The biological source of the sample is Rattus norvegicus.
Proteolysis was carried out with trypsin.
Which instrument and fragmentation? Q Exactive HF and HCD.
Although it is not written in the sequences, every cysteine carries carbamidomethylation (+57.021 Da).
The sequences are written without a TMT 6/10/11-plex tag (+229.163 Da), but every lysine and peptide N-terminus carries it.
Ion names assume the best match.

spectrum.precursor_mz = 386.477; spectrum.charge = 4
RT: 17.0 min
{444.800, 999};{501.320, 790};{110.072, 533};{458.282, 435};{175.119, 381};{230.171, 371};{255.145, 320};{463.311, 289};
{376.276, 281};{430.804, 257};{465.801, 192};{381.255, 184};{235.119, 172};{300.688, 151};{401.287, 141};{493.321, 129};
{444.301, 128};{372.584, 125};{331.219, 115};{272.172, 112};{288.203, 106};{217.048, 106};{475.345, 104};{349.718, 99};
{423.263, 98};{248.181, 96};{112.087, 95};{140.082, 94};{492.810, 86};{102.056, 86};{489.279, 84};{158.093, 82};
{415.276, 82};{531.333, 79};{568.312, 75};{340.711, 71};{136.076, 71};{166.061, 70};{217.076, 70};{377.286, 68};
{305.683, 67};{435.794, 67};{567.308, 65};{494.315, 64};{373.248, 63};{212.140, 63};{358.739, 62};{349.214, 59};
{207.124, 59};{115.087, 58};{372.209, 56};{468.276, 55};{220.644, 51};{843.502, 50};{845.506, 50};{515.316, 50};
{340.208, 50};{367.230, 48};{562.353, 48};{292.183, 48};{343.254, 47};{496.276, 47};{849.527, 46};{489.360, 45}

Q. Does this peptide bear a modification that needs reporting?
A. None to report.

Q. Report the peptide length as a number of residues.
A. Residues: 8.

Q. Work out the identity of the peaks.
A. E immonium at 102.056 | H immonium at 110.072 | R-NH3 immonium at 112.087 | y1-NH3 at 158.093 | y1 at 175.119 | whole tag at 230.171 | y2 at 288.203 | a1 at 331.219 | b2 2+ at 358.739 | y3 at 401.287 | b3 2+ at 423.263 | b3 at 845.506

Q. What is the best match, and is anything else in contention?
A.
#1 EKECHLLR (prob. 0.98)

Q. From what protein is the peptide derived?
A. E3 ubiquitin-protein ligase TTC3 (Ttc3, D3ZSP7), residues 1501 to 1508; the same sequence is also encoded elsewhere (other genes: 1).

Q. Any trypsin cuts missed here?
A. 1: after K2.

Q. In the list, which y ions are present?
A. y1, y2 and y3.